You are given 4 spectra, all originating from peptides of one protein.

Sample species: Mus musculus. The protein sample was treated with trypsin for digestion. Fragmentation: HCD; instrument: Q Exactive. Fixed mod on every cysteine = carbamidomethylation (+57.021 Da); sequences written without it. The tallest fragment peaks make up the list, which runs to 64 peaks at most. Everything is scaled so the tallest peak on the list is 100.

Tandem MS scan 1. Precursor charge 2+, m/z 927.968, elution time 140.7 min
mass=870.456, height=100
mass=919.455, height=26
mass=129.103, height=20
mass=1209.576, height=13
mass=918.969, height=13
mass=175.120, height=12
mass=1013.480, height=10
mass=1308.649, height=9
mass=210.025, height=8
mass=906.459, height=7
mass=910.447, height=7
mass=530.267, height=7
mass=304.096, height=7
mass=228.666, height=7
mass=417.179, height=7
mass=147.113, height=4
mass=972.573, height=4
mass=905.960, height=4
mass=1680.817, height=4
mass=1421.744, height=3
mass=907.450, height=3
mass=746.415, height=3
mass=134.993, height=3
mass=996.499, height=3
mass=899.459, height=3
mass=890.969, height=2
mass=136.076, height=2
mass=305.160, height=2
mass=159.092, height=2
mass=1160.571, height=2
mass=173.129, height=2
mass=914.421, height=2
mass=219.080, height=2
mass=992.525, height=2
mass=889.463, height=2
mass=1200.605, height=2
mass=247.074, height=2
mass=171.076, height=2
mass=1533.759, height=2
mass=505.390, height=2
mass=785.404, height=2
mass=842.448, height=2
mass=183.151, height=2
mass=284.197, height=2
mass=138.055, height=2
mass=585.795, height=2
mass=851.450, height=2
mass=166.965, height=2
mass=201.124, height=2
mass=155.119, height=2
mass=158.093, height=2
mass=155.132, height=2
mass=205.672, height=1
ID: DMGLLVGRGGNFSQTFR [0.99]
Fragment annotation: 175.120: y1, 785.404: y6, 1013.480: y9, 870.456: y16^2, 247.074: b2, 304.096: b3, 417.179: b4, 530.267: b5, 842.448: b8, 899.459: b9, 1533.759: b15, 1680.817: b16, 158.093: y1-17, 305.160: y2-17, 1209.576: y11-17, 1308.649: y12-17, 1421.744: y13-17, 1200.605: b12-17, 219.080: a2, 918.969: precursor-18^2, 919.455: precursor-17^2, 284.197: internal GLL

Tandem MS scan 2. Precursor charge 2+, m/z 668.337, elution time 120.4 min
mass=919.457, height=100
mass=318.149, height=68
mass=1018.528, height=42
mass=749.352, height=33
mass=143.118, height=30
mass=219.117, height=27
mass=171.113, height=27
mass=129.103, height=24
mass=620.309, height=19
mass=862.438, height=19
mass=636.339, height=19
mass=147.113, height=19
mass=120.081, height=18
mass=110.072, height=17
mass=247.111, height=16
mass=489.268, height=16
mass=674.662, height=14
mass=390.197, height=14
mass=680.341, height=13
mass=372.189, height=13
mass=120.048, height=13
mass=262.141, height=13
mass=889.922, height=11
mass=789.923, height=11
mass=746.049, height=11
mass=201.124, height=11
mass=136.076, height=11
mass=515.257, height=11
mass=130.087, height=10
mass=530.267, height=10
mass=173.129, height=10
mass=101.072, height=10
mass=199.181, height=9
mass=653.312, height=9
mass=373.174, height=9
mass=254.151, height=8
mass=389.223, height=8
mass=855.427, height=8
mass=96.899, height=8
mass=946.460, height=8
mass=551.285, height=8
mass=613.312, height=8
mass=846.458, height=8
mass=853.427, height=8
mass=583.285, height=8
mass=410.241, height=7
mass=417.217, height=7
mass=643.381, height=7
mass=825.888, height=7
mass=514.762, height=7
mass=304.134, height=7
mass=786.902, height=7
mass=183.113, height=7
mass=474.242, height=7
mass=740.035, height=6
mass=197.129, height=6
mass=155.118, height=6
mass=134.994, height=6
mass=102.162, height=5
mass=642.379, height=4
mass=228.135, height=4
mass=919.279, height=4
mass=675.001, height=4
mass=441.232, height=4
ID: GLM[Oxidation]VGIEMVQDK [0.99]
Fragment annotation: 147.113: y1, 262.141: y2, 390.197: y3, 489.268: y4, 620.309: y5, 749.352: y6, 862.438: y7, 919.457: y8, 1018.528: y9, 583.285: y10^2, 171.113: b2, 318.149: b3, 417.217: b4, 474.242: b5, 129.103: y1-18, 130.087: y1-17, 372.189: y3-18, 373.174: y3-17, 551.285: y10-64^2, 254.151: b3-64, 410.241: b5-64, 143.118: a2, 389.223: a4, 636.339: precursor-64^2, 219.117: internal M[Oxidation]V-28, 228.135: internal VQ, 247.111: internal M[Oxidation]V, 304.134: internal M[Oxidation]VG, 101.072: imm Q

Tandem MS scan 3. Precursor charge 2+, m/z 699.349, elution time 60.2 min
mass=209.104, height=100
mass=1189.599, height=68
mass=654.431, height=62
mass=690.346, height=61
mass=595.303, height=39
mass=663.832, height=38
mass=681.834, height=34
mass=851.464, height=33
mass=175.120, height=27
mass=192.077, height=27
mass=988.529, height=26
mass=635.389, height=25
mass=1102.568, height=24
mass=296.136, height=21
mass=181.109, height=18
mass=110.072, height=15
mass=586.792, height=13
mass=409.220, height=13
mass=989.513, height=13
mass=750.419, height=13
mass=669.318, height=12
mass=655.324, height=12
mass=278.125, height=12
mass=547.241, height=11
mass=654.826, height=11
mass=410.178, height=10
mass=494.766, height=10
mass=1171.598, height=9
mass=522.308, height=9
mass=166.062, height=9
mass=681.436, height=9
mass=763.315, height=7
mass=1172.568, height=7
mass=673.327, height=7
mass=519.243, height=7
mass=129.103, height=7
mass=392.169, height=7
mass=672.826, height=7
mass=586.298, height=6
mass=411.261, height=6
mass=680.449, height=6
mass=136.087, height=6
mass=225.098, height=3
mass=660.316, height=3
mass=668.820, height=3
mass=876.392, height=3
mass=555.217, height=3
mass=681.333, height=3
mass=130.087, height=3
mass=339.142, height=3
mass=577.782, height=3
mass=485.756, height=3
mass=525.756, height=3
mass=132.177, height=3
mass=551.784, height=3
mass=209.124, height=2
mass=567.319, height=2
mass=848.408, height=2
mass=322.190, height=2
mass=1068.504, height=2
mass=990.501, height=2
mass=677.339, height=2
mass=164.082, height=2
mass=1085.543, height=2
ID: AHSNHTDIISFR [0.99]
Fragment annotation: 175.120: y1, 322.190: y2, 409.220: y3, 522.308: y4, 635.389: y5, 750.419: y6, 851.464: y7, 988.529: y8, 494.766: y8^2, 1102.568: y9, 551.784: y9^2, 1189.599: y10, 595.303: y10^2, 663.832: y11^2, 209.104: b2, 296.136: b3, 410.178: b4, 547.241: b5, 763.315: b7, 876.392: b8, 485.756: y8-18^2, 1085.543: y9-17, 1171.598: y10-18, 1172.568: y10-17, 586.298: y10-18^2, 586.792: y10-17^2, 654.826: y11-18^2, 655.324: y11-17^2, 278.125: b3-18, 392.169: b4-18, 181.109: a2, 519.243: a5, 848.408: a8, 690.346: precursor-18^2, 225.098: internal HS, 339.142: internal HSN, 110.072: imm H

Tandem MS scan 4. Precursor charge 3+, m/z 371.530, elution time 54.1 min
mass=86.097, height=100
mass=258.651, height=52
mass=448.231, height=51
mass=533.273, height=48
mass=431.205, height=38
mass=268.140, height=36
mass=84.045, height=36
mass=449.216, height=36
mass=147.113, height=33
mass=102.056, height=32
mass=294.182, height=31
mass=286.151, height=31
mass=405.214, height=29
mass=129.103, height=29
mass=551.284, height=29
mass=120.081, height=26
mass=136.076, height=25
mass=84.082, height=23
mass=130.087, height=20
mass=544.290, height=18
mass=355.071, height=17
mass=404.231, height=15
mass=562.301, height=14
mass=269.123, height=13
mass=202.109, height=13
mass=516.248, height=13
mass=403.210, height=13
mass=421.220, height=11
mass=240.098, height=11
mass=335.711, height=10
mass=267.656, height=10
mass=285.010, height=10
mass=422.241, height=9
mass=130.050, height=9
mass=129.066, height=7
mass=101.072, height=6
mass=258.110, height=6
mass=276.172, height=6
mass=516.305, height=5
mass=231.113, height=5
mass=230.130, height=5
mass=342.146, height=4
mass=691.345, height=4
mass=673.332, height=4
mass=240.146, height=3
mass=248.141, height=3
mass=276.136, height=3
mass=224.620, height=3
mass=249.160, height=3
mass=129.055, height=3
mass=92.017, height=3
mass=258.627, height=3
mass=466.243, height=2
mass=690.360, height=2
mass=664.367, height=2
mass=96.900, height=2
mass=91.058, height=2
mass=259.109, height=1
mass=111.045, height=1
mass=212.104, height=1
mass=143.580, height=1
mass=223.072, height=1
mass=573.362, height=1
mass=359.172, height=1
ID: ERYIEQFK [0.99]
Fragment annotation: 147.113: y1, 294.182: y2, 422.241: y3, 551.284: y4, 664.367: y5, 286.151: b2, 143.580: b2^2, 449.216: b3, 562.301: b4, 691.345: b5, 129.103: y1-18, 130.087: y1-17, 276.172: y2-18, 404.231: y3-18, 405.214: y3-17, 533.273: y4-18, 268.140: b2-18, 269.123: b2-17, 431.205: b3-18, 544.290: b4-18, 673.332: b5-18, 102.056: a1, 421.220: a3, 240.098: internal EQ-18, 248.141: internal QF-28, 258.110: internal EQ, 276.136: internal QF, 84.045: imm E-18, 84.082: imm K-17, 86.097: imm L/I, 101.072: imm Q, 120.081: imm F, 136.076: imm Y

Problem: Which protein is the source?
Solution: Alanine--glyoxylate aminotransferase 2, mitochondrial (Agxt2, Q3UEG6).

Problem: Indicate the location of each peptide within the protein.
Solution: AHSNHTDIISFR (182-193), ERYIEQFK (262-269), GLMVGIEMVQDK (434-445), DMGLLVGRGGNFSQTFR (465-481).

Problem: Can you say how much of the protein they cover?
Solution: 10%, that is 49 of 513 residues.